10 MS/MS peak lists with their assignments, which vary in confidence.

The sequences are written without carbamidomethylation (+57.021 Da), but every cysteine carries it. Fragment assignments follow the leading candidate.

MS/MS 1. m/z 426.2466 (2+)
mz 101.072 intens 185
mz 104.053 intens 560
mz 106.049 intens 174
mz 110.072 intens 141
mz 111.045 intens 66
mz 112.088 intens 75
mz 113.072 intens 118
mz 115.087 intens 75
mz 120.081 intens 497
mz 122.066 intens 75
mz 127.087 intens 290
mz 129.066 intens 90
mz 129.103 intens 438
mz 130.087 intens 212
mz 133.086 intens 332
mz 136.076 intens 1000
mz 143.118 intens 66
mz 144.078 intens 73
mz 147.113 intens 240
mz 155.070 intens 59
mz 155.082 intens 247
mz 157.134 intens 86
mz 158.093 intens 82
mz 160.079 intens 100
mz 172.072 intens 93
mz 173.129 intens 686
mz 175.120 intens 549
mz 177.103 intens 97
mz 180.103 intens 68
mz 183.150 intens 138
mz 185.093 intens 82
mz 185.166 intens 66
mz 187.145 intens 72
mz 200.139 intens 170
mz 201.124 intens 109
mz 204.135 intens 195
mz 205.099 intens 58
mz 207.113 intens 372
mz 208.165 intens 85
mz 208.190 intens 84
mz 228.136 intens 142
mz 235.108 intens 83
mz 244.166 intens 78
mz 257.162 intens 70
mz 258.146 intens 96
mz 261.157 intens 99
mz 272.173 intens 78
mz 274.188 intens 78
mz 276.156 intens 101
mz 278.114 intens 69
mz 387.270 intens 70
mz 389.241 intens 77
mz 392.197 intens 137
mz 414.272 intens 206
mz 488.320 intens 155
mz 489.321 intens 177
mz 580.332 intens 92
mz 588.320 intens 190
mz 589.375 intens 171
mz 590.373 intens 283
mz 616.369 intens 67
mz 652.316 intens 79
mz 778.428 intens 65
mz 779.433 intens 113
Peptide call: unidentified

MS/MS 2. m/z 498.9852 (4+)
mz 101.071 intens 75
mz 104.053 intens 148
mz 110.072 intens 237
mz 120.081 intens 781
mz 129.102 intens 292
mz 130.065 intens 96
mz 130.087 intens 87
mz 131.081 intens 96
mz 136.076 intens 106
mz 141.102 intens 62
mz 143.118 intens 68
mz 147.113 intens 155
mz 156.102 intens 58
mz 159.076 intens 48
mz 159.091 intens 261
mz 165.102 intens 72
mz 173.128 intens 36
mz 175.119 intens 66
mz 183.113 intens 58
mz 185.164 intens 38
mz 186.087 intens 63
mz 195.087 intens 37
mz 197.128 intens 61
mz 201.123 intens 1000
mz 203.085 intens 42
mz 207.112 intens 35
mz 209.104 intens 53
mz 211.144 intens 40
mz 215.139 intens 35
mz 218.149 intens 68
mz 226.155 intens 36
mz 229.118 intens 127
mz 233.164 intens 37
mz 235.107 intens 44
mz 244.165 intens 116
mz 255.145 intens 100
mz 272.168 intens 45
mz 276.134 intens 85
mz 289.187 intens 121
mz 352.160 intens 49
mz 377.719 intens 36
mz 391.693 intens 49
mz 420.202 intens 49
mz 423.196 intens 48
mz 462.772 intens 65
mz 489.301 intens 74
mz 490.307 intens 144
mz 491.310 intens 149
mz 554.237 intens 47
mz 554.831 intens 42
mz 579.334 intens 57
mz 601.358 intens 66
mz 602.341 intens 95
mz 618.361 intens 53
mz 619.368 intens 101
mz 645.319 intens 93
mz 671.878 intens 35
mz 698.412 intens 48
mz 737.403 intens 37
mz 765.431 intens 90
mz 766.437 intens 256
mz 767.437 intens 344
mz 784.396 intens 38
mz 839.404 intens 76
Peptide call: no peptide assigned

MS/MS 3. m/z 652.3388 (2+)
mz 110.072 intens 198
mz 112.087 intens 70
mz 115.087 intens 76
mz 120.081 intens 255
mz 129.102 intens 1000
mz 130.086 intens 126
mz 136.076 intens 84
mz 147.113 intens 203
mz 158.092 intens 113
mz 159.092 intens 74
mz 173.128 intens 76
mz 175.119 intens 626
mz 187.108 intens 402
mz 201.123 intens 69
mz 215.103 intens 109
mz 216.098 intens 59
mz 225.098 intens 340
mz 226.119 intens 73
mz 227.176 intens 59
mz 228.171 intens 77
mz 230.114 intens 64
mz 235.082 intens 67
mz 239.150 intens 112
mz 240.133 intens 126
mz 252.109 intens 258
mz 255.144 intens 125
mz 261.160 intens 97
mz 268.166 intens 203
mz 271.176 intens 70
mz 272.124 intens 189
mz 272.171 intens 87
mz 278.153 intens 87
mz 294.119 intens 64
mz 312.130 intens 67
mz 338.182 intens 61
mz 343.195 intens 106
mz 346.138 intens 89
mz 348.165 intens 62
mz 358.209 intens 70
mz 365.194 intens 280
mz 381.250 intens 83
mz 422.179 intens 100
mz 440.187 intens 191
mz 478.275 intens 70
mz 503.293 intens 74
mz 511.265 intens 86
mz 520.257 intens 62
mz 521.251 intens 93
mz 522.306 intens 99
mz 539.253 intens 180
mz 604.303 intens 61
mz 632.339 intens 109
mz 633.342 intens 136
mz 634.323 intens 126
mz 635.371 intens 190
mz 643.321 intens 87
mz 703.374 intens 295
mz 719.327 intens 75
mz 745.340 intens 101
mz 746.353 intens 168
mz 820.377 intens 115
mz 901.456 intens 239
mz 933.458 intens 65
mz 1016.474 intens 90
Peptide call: unassigned

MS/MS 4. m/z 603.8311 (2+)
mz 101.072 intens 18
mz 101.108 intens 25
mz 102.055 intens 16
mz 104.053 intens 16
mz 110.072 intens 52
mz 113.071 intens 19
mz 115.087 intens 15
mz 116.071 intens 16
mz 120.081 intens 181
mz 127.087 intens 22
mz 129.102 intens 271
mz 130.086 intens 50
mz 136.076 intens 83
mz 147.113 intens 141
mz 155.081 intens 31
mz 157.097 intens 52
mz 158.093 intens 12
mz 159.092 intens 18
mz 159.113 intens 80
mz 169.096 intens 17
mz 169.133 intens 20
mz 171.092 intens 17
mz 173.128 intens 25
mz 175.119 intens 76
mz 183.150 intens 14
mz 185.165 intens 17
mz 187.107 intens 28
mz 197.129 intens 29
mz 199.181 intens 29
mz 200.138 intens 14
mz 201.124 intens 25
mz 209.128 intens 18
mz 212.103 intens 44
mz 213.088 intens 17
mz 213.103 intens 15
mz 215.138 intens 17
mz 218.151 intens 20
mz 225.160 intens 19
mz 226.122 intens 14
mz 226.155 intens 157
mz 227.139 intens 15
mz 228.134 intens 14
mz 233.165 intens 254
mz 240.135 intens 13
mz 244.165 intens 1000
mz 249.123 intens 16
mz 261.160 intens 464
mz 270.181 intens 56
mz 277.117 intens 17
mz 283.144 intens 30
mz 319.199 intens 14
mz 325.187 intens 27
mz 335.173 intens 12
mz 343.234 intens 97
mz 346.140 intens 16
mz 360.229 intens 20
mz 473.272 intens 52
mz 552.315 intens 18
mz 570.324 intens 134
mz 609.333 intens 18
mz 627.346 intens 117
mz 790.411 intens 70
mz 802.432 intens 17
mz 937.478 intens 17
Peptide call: none found

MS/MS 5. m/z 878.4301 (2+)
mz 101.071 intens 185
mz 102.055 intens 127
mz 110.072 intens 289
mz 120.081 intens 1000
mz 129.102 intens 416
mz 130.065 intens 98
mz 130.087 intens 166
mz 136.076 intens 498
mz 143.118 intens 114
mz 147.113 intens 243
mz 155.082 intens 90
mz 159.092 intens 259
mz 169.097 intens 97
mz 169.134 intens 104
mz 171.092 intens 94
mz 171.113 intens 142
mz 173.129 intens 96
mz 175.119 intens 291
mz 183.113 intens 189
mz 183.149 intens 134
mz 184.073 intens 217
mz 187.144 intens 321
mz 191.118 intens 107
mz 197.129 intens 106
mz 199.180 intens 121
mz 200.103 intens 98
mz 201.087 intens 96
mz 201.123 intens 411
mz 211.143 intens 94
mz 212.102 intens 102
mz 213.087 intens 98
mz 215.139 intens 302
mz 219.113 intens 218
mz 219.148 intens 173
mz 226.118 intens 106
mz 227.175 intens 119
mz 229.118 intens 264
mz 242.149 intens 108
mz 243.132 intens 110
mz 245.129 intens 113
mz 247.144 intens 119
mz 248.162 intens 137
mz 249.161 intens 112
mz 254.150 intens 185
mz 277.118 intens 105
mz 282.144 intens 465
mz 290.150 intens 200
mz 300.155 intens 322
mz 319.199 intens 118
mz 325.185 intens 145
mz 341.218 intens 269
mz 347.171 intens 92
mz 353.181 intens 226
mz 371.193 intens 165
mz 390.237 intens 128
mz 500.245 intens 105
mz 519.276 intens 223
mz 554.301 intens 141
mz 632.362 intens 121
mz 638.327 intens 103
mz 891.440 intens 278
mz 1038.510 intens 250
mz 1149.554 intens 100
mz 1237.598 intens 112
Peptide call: unknown

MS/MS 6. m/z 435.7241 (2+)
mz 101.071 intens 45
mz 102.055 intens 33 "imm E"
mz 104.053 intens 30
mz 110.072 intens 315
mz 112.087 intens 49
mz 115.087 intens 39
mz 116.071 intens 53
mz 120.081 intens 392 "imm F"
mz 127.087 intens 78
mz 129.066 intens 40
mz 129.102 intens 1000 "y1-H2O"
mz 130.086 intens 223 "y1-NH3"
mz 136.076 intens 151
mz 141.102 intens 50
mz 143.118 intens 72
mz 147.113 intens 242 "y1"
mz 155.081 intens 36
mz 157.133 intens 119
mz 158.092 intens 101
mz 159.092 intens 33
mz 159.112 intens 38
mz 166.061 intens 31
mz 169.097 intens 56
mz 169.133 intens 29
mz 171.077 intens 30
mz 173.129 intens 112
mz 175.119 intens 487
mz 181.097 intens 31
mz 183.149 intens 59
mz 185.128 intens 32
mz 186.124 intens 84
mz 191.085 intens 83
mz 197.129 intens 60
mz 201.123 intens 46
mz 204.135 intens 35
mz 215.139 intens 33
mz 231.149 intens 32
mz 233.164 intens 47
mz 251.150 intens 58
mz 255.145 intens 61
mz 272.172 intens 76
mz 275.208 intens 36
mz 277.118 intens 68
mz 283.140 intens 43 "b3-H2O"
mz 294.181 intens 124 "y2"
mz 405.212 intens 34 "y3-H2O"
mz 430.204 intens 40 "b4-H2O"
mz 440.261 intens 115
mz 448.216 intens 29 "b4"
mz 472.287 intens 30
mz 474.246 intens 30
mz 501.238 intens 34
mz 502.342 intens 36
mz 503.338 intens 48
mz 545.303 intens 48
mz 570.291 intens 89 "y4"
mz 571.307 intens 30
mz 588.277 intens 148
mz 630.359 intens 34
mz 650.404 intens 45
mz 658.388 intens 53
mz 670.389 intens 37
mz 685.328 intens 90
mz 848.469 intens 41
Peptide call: DGKFEFK (80%)

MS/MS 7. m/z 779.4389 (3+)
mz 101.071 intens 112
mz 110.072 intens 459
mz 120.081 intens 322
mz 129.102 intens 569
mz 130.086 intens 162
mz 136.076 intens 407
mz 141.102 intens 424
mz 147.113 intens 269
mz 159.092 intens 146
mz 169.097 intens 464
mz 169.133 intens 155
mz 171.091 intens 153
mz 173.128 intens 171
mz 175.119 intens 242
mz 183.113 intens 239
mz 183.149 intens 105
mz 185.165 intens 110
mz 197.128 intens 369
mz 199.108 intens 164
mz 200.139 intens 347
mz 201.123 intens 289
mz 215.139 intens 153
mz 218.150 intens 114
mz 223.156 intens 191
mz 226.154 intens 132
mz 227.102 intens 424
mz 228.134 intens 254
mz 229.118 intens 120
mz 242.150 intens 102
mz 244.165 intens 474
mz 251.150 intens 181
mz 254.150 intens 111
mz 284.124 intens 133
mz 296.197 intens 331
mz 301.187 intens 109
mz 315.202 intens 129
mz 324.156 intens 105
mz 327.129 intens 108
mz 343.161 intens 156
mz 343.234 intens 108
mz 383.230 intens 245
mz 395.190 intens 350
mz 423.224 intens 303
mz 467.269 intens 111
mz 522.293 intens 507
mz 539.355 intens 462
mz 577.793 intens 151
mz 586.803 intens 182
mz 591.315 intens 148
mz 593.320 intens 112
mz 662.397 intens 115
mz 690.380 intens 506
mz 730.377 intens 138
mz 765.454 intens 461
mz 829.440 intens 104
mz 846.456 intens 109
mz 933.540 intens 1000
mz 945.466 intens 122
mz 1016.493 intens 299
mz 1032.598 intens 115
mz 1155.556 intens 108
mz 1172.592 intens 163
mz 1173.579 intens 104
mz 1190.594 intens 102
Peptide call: not identified

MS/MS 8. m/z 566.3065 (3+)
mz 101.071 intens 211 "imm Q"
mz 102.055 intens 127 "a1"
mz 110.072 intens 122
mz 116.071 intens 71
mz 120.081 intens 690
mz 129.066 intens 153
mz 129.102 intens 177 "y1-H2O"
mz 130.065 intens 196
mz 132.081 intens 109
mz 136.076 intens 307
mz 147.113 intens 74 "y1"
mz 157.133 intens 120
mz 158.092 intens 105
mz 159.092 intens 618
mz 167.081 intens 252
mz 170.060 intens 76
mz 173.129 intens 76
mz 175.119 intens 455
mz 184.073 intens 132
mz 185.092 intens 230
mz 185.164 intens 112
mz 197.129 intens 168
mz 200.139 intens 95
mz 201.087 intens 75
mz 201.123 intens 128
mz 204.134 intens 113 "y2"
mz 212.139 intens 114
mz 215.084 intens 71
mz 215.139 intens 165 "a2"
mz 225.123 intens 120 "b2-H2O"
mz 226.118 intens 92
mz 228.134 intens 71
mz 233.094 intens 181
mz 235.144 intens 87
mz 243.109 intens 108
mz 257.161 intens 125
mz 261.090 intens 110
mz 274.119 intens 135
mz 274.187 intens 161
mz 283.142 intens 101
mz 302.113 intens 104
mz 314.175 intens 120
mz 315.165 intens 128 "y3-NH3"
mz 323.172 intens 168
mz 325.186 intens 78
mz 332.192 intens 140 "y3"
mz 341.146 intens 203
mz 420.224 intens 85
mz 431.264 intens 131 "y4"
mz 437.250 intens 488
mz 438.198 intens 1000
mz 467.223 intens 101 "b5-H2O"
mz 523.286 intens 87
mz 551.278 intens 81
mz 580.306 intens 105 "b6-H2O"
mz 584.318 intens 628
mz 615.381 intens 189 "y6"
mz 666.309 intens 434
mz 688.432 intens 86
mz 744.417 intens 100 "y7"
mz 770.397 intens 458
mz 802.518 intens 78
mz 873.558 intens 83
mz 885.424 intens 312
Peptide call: ELGANIQNLEAIVQGK (90%)

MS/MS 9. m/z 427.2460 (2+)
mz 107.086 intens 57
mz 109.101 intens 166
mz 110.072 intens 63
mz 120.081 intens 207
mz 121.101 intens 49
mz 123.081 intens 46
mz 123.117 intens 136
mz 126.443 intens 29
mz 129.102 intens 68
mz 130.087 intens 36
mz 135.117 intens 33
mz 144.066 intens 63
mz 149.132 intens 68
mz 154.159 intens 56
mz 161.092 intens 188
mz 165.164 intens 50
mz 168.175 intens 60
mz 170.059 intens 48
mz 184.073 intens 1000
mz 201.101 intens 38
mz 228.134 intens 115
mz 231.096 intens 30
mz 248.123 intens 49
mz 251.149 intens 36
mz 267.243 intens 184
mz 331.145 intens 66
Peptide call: no confident match

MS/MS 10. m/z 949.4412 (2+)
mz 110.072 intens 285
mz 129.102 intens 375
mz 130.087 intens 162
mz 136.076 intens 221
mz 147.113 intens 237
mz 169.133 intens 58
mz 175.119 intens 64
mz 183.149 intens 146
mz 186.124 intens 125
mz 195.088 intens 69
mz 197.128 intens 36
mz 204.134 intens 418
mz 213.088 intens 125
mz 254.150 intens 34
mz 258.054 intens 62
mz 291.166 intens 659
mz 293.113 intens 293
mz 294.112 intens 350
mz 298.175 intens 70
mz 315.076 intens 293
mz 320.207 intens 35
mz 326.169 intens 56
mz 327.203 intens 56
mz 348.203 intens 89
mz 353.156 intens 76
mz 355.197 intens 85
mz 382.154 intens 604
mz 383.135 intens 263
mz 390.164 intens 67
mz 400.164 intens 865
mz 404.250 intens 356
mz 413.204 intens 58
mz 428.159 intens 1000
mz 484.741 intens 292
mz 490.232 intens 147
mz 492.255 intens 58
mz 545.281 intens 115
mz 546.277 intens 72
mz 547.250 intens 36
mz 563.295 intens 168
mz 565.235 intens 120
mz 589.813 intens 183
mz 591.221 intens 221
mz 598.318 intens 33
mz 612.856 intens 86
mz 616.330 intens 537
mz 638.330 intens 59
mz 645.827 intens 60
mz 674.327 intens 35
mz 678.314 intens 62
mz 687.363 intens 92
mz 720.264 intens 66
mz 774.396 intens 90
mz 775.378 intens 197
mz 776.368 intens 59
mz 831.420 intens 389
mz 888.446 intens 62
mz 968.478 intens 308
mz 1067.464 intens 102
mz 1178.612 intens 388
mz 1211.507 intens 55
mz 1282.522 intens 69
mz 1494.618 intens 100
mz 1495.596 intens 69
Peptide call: no peptide assigned

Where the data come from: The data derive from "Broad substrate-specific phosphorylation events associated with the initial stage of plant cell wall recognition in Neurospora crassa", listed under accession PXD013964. The sample was prepared from Neurospora crassa. Peptides were generated by digestion with trypsin. These spectra were measured on Q Exactive.